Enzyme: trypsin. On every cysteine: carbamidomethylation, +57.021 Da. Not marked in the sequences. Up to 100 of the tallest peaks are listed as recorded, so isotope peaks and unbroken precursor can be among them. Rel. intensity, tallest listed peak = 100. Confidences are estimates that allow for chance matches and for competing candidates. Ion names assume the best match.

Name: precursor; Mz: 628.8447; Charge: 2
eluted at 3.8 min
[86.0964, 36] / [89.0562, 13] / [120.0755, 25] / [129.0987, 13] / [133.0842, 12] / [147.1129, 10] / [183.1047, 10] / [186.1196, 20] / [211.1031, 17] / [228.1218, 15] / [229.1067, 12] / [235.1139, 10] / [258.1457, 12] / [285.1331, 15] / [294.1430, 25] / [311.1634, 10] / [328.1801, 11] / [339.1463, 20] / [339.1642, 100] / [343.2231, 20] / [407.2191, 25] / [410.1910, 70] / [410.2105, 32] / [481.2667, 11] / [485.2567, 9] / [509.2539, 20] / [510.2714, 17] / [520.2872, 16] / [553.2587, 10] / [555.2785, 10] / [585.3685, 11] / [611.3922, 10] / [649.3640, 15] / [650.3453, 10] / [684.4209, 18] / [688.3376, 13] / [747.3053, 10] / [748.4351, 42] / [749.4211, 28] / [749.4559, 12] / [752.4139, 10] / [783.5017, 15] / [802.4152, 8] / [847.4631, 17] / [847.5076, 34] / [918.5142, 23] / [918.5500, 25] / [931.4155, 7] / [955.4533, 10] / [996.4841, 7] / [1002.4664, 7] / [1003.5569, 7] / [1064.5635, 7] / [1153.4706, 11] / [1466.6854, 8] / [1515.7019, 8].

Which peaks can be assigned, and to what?
immonium L/I: 86.10
y1: 147.11
y2: 294.14
b3: 339.16
b4: 410.21
y5-CH4SO: 585.37
y5: 649.36
y6: 748.44
y7-CH4SO: 783.50
y7: 847.51
y8: 918.55

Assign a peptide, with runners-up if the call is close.
1) (-17.03)-QVQAVVEILM(+15.99)K (0.99)

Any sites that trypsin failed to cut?
Zero.